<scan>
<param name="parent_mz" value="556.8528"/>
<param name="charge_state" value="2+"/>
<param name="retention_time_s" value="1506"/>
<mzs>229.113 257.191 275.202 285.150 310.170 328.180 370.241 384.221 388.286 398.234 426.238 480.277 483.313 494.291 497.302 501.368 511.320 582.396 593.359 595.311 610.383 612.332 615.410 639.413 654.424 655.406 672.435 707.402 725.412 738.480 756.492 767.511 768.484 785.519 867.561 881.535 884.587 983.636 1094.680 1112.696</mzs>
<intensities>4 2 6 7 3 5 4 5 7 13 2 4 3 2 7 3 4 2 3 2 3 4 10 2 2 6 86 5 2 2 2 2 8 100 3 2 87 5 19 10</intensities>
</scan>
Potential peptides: {"EVVLGNIIKK": "99%"}
Chemical formula: C51H93N13O14
Theoretical neutral mass: 1111.6965 Da
Precursor error: -4.9 ppm
Backbone bonds with an ion: 8 of 9
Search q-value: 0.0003
Organism: Homo sapiens
Order not fixed by the main ion series: none
Ions assigned: 785.519: y7, 884.587: y8, 672.435: y6, 398.234: internal LGNI, 615.410: y5, 1112.696: precursor, 768.484: y7-NH3, 285.150: internal LGN, 388.286: y3, 275.202: y2, 655.406: y6-NH3, 707.402: b7-H2O, 328.180: b3, 983.636: y9, 384.221: internal VLGN, 229.113: b2, 480.277: b5-H2O, 612.332: b6, 501.368: y4, 867.561: y8-NH3, 310.170: b3-H2O, 725.412: b7, 257.191: y2-H2O, 595.311: b6-NH3

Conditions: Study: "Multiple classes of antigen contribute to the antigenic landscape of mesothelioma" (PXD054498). The biological source of the sample is Homo sapiens. The sample: material: pleural effusion cells; clinical group: epithelioid malignant pleural mesothelioma; extract: HLA class I peptides (W6/32 immunoprecipitation). No digest: the peptides were measured without adding a protease. The mass spectrometer used for acquisition was Bruker Daltonics timsTOF series.